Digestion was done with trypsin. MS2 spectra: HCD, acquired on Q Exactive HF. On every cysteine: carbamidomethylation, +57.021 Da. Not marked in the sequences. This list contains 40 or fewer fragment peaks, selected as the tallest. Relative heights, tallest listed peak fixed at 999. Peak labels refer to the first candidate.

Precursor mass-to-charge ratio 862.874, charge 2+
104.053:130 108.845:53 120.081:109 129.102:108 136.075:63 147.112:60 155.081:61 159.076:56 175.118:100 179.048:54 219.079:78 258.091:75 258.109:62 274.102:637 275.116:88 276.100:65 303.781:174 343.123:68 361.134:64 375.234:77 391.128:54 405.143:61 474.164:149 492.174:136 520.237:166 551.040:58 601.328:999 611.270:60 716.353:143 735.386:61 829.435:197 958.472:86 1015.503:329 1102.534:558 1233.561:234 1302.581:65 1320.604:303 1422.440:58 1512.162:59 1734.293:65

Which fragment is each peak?
y1 175.118, y3 375.234, y5 601.328, y6 716.353, y7 829.435, y8 958.472, y9 1015.503, y10 1102.534, y11 1233.561, y12 1320.604, b2 159.076, b3 274.102, b4 405.143, b5 492.174, y12-H2O 1302.581, b5-H2O 474.164, internal MS 219.079, internal MSG-H2O 258.091, internal MSG 276.100, internal GDMS 391.128, M immonium 104.053

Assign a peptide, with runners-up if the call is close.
{"TGDMSMSGEIDPETVR": "99%"}

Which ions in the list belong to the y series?
y1, y3, y5, y6, y7, y8, y9, y10, y11 and y12.

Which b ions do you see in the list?
b2, b3, b4 and b5.

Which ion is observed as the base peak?
You are looking at y5 at m/z 601.328, which corresponds to the last 5 residues (PETVR), charge 1+.

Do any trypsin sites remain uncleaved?
Missed sites: 0.